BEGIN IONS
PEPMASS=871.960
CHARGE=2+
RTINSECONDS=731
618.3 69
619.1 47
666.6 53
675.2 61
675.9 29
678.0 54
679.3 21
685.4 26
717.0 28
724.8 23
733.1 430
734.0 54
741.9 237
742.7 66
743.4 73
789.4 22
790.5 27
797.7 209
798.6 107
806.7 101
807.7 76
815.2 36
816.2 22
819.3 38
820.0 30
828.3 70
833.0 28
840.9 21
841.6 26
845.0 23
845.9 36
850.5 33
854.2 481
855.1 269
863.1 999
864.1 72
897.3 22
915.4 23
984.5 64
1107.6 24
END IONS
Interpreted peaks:
618.3  y5
828.3  y7 +PL
915.4  b8
741.9  b13++
897.3  b8-H2O
1107.6  b10-H2O
863.1  prec-H2O++
Peptide matches: {"EQSTGQKRPLKNDEL": "very high, 99%"}
Monoisotopic mass: 1741.8959 Da; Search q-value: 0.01; From protein: Hypoxia up-regulated protein 1 (HYOU1, Q9Y4L1); Location: 985-999

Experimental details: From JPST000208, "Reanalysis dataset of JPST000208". Sample organism: Homo sapiens. Experimental condition: material: cultured cells; health: colorectal cancer; mixed cell lines: SW480 (non-metastatic) and SW620 (metastatic). Protease used: trypsin. Instrument: LTQ Orbitrap Velos. Low-resolution MS/MS; allow 0.5 m/z on fragment masses.